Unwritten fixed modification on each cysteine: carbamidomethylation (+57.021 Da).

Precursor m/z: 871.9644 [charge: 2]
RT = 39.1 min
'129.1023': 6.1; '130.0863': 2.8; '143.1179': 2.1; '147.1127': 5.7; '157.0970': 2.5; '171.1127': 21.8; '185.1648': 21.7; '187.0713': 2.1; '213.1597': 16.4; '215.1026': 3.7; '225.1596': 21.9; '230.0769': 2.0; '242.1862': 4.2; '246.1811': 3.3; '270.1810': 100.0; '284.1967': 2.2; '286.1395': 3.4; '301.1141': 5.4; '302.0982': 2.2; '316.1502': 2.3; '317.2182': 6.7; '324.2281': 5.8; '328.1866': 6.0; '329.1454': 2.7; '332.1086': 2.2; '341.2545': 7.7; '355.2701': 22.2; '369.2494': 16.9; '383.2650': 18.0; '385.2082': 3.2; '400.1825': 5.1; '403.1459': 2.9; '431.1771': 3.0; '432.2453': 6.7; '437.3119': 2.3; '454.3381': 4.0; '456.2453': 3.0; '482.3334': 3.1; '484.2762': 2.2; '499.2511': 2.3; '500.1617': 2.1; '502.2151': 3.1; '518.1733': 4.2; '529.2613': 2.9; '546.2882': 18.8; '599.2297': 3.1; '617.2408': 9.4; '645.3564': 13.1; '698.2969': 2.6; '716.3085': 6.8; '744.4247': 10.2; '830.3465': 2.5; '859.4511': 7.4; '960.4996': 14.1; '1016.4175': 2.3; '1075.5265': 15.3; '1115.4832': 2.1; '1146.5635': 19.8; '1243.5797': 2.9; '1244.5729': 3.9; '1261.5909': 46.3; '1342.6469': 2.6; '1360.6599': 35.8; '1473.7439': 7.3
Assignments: b(3) (270.18) | y(12) (1261.59) | y(13) (1360.66) | a(4) (355.27) | b(2) (171.11) | int VI-CO (185.16) | y(11) (1146.56) | y(5) (546.29) | b(4) (383.27) | int GVIV (369.25) | int VI (213.16) | y(10) (1075.53) | y(9) (960.50) | y(6) (645.36) | y(7) (744.42) | y(8) (859.45) | y(14) (1473.74) | y(4) (432.25) | y(3) (317.22) | y(1)-H2O (129.10) | int IVD (328.19) | y(1) (147.11) | int NDA (301.11) | int VNDA (400.18) | a(3) (242.19) | a(5) (454.34) | y(12)-NH3 (1244.57) | int VD (215.10) | int VDA (286.14) | y(2) (246.18) | b(5) (482.33) | int DTDV (431.18) | y(12)-H2O (1243.58) | int DADT (403.15) | y(5)-NH3 (529.26) | y(1)-NH3 (130.09) | int VND (329.15) | y(13)-H2O (1342.65) | int GV (157.10) | int TDV (316.15) | int DAD (302.10) | int DTD (332.11) | int DA (187.07) | a(2) (143.12) | int ND (230.08)
Proposed peptide: IGVIVDADTDVVNDAVK - 99%
PTMs: none
Monoisotopic mass: 1741.9098 Da
Share of listed intensity explained: 85%
Backbone bonds with an ion: 15 of 16
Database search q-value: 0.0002
Organism: Roseburia intestinalis
Stretches of unproven order: I1-G2

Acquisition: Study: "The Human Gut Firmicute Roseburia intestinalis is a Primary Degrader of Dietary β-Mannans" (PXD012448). Derived from Roseburia intestinalis L1-82. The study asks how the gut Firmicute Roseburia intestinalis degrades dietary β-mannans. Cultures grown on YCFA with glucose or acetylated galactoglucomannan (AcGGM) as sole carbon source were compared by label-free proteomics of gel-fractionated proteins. Experimental condition: strain: L1-82; genome: PRJNA30005; medium: YCFA with 0.5% acetylated galactoglucomannan; time: mid-exponential phase. The digestion used trypsin. Tandem mass spectra were obtained on Q Exactive by means of HCD fragmentation.